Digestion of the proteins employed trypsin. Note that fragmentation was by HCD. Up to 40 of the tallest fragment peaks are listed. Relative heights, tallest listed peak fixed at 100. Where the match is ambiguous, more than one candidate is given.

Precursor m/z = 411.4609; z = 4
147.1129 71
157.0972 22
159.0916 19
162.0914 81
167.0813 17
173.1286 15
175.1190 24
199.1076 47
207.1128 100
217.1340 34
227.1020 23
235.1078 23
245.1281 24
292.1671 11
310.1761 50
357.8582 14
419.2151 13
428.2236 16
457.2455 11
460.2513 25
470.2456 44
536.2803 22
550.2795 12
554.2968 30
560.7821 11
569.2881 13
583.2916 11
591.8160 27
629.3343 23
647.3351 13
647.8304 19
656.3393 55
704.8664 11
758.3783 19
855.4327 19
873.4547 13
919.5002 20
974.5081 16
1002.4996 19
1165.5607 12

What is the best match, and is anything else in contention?
FSPENTRKEPFYK
ID confidence: 0.99

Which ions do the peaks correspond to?
* 147.1129 = y1
* 310.1761 = y2
* 457.2455 = y3
* 554.2968 = y4
* 591.8160 = y9++
* 656.3393 = y10++
* 704.8664 = y11++
* 470.2456 = y11+++
* 235.1078 = b2
* 292.1671 = y2-H2O
* 647.3351 = y10-H2O++
* 647.8304 = y10-NH3++
* 207.1128 = a2
* 199.1076 = int PE-CO
* 217.1340 = int PF-CO
* 227.1020 = int PE
* 245.1281 = int PF

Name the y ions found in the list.
y1, y2, y3, y4, y9, y10 and y11.

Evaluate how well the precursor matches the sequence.
Compared with the calculated m/z (411.4611), the error amounts to -0.4 ppm.